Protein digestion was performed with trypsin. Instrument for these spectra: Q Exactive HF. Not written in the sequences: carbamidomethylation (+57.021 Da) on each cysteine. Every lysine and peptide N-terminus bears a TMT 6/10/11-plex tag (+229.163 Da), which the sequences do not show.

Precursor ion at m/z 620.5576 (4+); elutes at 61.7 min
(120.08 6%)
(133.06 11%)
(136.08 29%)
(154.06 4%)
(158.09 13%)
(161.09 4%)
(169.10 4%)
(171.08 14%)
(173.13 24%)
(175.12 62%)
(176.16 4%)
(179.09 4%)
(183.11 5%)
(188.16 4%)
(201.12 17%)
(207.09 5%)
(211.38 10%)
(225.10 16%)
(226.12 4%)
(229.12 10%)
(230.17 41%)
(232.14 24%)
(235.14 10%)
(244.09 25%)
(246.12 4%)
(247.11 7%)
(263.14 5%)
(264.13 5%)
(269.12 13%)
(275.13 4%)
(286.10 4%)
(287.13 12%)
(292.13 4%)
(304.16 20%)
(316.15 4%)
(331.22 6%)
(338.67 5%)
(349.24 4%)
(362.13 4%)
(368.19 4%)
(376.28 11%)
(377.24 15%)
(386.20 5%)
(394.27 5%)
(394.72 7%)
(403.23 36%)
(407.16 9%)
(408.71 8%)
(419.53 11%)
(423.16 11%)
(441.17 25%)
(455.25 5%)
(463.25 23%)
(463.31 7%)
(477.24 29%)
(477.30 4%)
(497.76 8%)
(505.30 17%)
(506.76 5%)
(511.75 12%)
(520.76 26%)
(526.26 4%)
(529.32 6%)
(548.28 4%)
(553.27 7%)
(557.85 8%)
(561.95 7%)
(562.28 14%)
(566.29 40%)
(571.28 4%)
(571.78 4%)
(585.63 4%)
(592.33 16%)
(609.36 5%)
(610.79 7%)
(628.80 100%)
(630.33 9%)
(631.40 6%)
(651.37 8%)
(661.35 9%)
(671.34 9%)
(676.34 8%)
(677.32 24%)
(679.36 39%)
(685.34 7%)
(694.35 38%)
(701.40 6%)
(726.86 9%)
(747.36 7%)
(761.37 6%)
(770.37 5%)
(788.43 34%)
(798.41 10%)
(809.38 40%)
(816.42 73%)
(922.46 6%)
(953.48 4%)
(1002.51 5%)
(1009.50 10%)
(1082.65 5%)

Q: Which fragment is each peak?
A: 175.12 y1 +R, 304.16 y2 +E, 403.23 y3 +V, 566.29 y4 +Y, 694.35 y5 +Q, 809.38 y6 +D, 922.46 y7 +L, 1009.50 y8 +S, 377.24 b1 +F, 505.30 b2 +Q, 592.33 b3 +S, 679.36 b4 +S, 816.42 b5 +H, 408.71 b5++, 953.48 b6 +H, 477.24 b6++, 520.76 b7++ +S, 571.28 b8++ +T, 628.80 b9++ +D, 419.53 b9+++, 685.34 b10++ +I, 158.09 y1-NH3, 287.13 y2-NH3, 386.20 y3-NH3, 548.28 y4-H2O, 676.34 y5-H2O, 677.32 y5-NH3, 338.67 y5-H2O++, 661.35 b4-H2O, 798.41 b5-H2O, 511.75 b7-H2O++, 562.28 b8-H2O++, 726.86 b11-H2O++, 770.37 b12-H2O++, 349.24 a1, 477.30 a2, 651.37 a4, 788.43 a5, 173.13 internal SL-CO, 183.11 internal SL-H2O, 201.12 internal SL, 207.09 internal SH-H2O, 225.10 internal SH, 229.12 internal DI, 235.14 internal YV-CO, 244.09 internal DQ, 263.14 internal YV, 264.13 internal QY-CO, 275.13 internal HH, 292.13 internal QY, 316.15 internal SLD, 407.16 internal DQY, 441.17 internal HSTD, 120.08 F immonium, 136.08 Y immonium, 230.17 whole tag, 571.78 b8++ isotope

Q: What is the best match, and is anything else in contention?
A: {"FQSSHHSTDITSLDQYVER": 0.99}